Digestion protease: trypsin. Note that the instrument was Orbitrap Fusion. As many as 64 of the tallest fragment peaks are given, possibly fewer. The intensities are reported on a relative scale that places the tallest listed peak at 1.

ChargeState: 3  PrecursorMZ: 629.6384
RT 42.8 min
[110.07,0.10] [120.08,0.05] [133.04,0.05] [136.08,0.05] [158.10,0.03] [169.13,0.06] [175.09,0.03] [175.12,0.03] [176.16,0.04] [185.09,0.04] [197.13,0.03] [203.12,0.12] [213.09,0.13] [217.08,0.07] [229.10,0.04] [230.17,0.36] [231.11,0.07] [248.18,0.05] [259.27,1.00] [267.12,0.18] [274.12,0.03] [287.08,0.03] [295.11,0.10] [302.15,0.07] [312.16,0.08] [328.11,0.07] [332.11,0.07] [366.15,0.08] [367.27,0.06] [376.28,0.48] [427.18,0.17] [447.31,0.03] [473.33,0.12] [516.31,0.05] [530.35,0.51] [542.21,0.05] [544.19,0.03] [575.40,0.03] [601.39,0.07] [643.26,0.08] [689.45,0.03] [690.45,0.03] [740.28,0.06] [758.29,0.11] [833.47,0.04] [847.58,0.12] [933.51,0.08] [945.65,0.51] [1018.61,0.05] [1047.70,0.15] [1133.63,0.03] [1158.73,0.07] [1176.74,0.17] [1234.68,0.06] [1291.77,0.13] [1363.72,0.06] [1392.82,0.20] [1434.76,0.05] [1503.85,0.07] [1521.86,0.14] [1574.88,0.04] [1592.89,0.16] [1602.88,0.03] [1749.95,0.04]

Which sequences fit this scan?
TDDPDVDPVGSC(+57.02)VGPK(+229.16)
Posterior probability: 99%

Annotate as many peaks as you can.
133.04 [imm C(cam)], 217.08 [b2], 230.17 [intact tag], 312.16 [int. PDV], 328.11 [int. DDP], 332.11 [b3], 376.28 [y1], 427.18 [int. DPDV], 473.33 [y2], 530.35 [y3], 544.19 [b5], 643.26 [b6], 740.28 [b7-H2O], 758.29 [b7], 933.51 [y7]

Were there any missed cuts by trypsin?
No missed sites.

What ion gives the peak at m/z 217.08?
Peak m/z 217.08 -> b2: the first 2 residues (TD), charge 1+.

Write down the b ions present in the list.
b2, b3, b5, b6 and b7.

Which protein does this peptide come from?
Transcription termination/antitermination protein NusA (nusA, P32727), residues 239 to 254.